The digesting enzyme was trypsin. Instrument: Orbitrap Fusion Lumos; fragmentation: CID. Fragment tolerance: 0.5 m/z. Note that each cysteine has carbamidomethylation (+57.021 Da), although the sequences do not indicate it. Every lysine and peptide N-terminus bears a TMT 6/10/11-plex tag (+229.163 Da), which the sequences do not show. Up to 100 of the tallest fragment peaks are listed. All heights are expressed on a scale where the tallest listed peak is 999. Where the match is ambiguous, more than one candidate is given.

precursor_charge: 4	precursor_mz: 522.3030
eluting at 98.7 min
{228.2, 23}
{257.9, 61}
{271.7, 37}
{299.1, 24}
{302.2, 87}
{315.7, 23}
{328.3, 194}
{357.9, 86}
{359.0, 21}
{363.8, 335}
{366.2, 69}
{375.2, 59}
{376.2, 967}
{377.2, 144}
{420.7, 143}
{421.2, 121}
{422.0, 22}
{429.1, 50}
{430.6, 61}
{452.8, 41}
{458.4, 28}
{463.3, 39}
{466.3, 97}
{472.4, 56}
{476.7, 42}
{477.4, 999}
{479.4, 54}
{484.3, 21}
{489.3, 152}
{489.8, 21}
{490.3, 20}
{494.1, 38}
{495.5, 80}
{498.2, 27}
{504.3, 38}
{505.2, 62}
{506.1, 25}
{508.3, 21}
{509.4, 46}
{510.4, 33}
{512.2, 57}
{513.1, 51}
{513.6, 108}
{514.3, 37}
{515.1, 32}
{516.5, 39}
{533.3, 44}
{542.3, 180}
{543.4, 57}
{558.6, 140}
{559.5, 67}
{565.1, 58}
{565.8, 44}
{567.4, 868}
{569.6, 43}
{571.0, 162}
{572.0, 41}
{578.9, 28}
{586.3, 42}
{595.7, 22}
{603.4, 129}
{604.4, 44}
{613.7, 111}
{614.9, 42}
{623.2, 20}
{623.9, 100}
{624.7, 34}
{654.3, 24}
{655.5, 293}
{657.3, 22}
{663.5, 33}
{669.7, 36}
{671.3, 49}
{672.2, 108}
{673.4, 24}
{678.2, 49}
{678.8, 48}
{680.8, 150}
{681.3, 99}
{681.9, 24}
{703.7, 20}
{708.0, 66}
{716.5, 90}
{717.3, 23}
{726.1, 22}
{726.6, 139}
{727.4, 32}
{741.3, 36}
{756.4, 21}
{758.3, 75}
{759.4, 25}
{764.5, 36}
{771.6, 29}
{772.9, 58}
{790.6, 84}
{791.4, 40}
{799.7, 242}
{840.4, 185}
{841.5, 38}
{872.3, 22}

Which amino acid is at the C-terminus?
Lysine, written K.

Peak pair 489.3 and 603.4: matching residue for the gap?
A difference of 114.1 is observed; it matches asparagine (N), residue mass 114.0.

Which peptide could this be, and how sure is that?
QAILANLSDAEQNLK
Conf.: confident, 99%

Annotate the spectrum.
302.2,y3++
328.3,b4++
363.8,b5++
376.2,y1
377.2,y1 iso1
466.3,y6++
477.4,b7++
489.3,y2
542.3,b3
543.4,b3 iso1
567.4,y8++
603.4,y3
604.4,y3 iso1
613.7,b10++
623.9,y9++
655.5,b4
680.8,y10++
716.5,y11++
790.6,b13-H2O++
799.7,b13++
840.4,b6
841.5,b6 iso1

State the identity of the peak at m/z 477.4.
m/z 477.4 is b7++: the first 7 residues (QAILANL), charge 2+.

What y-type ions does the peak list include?
y1, y2, y3, y6, y8, y9, y10 and y11.